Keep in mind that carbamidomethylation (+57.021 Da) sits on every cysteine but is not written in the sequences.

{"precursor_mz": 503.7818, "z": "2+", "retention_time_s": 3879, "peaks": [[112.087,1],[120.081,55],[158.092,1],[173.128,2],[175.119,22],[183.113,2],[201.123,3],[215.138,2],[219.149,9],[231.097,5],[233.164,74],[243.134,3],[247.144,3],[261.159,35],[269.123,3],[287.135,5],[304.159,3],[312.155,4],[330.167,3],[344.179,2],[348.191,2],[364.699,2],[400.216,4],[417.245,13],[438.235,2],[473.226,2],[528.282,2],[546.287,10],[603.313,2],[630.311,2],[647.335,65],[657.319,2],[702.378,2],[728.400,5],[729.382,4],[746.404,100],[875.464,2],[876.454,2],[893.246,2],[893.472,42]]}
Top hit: IFVTEIER, probability 0.99
Modified residues: none; Error: -0.4 ppm; Intensity explained: 97%; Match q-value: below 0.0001; From protein: Regulatory protein P-II for glutamine synthetase (glnB, Q1LQK9); Organism: Cupriavidus metallidurans; Observed mass: 1005.549 Da; Order not shown by the fragments: none
Peak assignments:
| m/z | ion |
|---|---|
| 112.087 | imm(R-NH3) |
| 120.081 | imm(F) |
| 158.092 | y1-NH3 |
| 173.128 | int(VT-CO) |
| 175.119 | y1 |
| 183.113 | int(VT-H2O) |
| 201.123 | int(VT) |
| 215.138 | int(EI-CO) |
| 219.149 | int(FV-CO) |
| 231.097 | int(TE) |
| 233.164 | a2 |
| 243.134 | int(EI) |
| 247.144 | int(FV) |
| 261.159 | b2 |
| 287.135 | y2-NH3 |
| 304.159 | y2 |
| 312.155 | int(VTE-H2O) |
| 330.167 | int(VTE) |
| 344.179 | int(TEI) |
| 348.191 | int(FVT) |
| 364.699 | y6-H2O 2+ |
| 400.216 | y3-NH3 |
| 417.245 | y3 |
| 438.235 | y7-H2O 2+ |
| 473.226 | int(TEIE) |
| 528.282 | y4-H2O |
| 546.287 | y4 |
| 630.311 | y5-NH3 |
| 647.335 | y5 |
| 729.382 | y6-NH3 |
| 746.404 | y6 |
| 875.464 | y7-H2O |
| 893.472 | y7 |

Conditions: The sample under study is from Cupriavidus metallidurans CH34. Sample conditions: medium: Tris-buffered mineral salt medium with sodium gluconate. Proteolytic enzyme: trypsin. Mass spectrometer Orbitrap Exploris 480, fragmentation HCD.